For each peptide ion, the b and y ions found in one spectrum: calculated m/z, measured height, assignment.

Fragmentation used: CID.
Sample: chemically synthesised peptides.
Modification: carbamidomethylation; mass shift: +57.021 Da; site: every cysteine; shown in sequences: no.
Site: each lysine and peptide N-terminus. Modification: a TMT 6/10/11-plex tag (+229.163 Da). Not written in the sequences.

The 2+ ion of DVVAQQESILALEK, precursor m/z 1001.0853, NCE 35
1656.973;14 y13
1625.895;20 b13
1557.905;30 y12
1496.852;17 b12
1458.837;64 y11
1387.799;31 y10
1383.768;38 b11
1312.731;52 b10
1259.741;46 y9
1199.647;42 b9
1131.682;56 y8
1086.563;34 b8
1002.640;2 y7
915.608;24 y6
870.488;68 b6
802.524;100 y5
742.430;54 b5
689.440;74 y4
630.374;2 y9²⁺
618.402;49 y3
614.371;53 b4
543.334;87 b3
505.318;41 y2
444.266;51 b2
376.276;46 y1
345.197;51 b1

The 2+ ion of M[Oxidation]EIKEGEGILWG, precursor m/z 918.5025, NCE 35
1461.802;2 b9
1459.799;2 y11
1330.757;3 y10
1291.697;1 b7
1217.673;4 y9
1105.633;3 b5
976.590;2 b4
880.987;41 b11²⁺
787.947;100 b10²⁺
731.372;52 y7
730.403;1 y11²⁺
674.863;15 b8²⁺
665.882;1 y10²⁺
646.352;15 b7²⁺
619.332;2 b3
506.248;2 b2
377.206;1 b1

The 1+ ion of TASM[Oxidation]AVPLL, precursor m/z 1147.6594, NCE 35
1016.565;18 b8
903.481;1 b7
806.428;100 b6
707.360;27 b5
636.322;6 b4
489.287;4 b3
402.255;2 b2